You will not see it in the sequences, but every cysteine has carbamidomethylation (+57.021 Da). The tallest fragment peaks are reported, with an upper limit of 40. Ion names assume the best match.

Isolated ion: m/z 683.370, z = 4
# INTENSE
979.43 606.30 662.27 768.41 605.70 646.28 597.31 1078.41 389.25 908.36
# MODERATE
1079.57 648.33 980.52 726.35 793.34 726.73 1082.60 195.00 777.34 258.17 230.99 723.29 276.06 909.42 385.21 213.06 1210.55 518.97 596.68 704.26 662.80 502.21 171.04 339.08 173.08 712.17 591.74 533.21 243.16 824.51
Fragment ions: y3++ at 195.00; y2 at 276.06; b3 at 385.21; y3 at 389.25; y4 at 502.21; b10++ at 606.30; y6 at 646.28; b11++ at 662.27; y13++ at 704.26; b6 at 723.29; b12++ at 726.73; b13-H2O++ at 768.41; b13++ at 777.34; y7 at 793.34; b7 at 824.51; y8 at 908.36; y8 iso1 at 909.42; y9 at 979.43; y9 iso1 at 980.52; y10 at 1078.41; y10 iso1 at 1079.57; b9 at 1082.60; b10 at 1210.55
Best match: KQKPQITEEQLETVVADFSGLLEK (very high)
Theoretical neutral mass: 2729.4487 Da
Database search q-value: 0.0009
Precursor neutral mass: 2729.451 Da
Specificity: one end was not made by the enzyme
Order not fixed by the main ion series: K1-K3, P4-I6, S19-G20, E23-K24

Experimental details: Cleavage enzyme: trypsin. MS/MS fragmentation: HCD. Fragment masses are of low resolution, good to about 0.5 m/z.